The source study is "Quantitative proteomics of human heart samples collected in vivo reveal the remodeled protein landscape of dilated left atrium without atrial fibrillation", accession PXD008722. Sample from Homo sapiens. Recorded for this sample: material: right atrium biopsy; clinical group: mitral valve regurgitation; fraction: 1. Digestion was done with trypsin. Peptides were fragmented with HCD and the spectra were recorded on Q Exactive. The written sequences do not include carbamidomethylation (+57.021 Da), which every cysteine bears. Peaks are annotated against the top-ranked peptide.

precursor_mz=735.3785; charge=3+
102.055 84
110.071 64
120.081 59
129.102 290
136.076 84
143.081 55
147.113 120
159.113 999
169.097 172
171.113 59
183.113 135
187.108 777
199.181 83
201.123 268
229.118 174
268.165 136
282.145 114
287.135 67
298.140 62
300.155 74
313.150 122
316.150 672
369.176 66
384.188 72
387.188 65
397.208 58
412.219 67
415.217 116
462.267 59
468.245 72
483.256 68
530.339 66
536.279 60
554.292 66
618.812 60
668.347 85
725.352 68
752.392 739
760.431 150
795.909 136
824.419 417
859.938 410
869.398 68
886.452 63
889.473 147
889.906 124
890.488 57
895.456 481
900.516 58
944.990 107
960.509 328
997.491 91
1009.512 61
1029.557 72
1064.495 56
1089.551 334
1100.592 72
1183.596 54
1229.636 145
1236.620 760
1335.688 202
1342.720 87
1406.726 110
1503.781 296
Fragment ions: 102.055 Imm-E, 120.081 Imm-F, 129.102 y1-H2O, 143.081 internal-AA, 147.113 y1, 159.113 a2, 169.097 b2-H2O, 171.113 internal-VA, 187.108 b2, 201.123 internal-VE-CO, 229.118 internal-VE, 268.165 internal-PAV, 282.145 internal-EVA-H2O, 287.135 internal-AAGS, 298.140 b3-H2O, 300.155 internal-EVA, 313.150 internal-AGSP, 316.150 b3, 397.208 b4-H2O, 415.217 b4, 468.245 b5-H2O, 530.339 y5, 536.279 y10-H2O²⁺, 618.812 y11²⁺, 668.347 y12²⁺, 752.392 y14²⁺, 760.431 y7, 795.909 y15²⁺, 824.419 y16²⁺, 859.938 y17²⁺, 886.452 y18-H2O²⁺, 889.473 y8, 895.456 y18²⁺, 944.990 y19²⁺, 960.509 y9, 1009.512 y20²⁺, 1089.551 y10, 1236.620 y11, 1335.688 y12, 1406.726 y13, 1503.781 y14
Putative peptide: SVEVAAGSPAVFEAETERAGVK, probability 0.99
PTMs: none | Elemental formula: C95H154N26O34 | Calculated monoisotopic mass: 2203.1121 Da | Explained intensity: 84% | Protein: Myosin-binding protein C, cardiac-type (MYBPC3, Q14896) | Protein positions: 18-39 | Species: Homo sapiens | Measured neutral mass: 2203.114 Da | Stretches of unproven order: S1-V2, T16-E17, R18-V21